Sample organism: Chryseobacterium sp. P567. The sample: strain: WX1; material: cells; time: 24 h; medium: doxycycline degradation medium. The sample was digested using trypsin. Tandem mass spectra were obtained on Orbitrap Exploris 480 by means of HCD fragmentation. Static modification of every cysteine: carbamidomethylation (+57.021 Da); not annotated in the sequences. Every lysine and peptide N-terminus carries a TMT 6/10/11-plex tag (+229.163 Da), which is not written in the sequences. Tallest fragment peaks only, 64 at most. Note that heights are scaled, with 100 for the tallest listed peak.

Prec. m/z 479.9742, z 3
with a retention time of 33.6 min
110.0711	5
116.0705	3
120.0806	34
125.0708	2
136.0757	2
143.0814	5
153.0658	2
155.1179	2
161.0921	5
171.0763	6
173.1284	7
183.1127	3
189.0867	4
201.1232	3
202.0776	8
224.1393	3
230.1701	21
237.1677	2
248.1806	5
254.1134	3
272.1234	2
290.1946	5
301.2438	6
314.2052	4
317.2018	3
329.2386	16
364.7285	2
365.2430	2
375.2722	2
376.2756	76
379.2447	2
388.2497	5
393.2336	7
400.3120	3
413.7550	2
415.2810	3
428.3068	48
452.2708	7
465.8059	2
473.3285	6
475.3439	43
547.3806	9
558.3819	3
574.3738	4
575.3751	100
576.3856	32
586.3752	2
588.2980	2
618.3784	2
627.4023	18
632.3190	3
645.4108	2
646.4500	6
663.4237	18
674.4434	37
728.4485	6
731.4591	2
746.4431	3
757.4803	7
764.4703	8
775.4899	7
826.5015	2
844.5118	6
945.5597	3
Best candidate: VVFVTSTVK (near certain)
Chemical formula: C62[13C]8H118N12[15N]2O17
Monoisotopic mass: 1436.9008 Da
Precursor mass error: -0.1 ppm
Neutral mass: 1436.901 Da
Residues the ladder does not order: none
Ion assignments: 120.0806 (immonium F), 161.0921 (internal TS-CO), 171.0763 (internal TS-H2O), 173.1284 (internal VT-CO), 183.1127 (internal VT-H2O), 189.0867 (internal TS), 201.1232 (internal VT), 230.1701 (whole tag), 301.2438 (a1), 329.2386 (b1), 376.2756 (y1), 400.3120 (a2), 428.3068 (b2), 475.3439 (y2), 547.3806 (a3), 558.3819 (y3-H2O), 575.3751 (b3), 576.3856 (y3), 645.4108 (y4-H2O), 646.4500 (a4), 663.4237 (y4), 674.4434 (b4), 757.4803 (b5-H2O), 764.4703 (y5), 775.4899 (b5), 844.5118 (b6-H2O), 945.5597 (b7-H2O)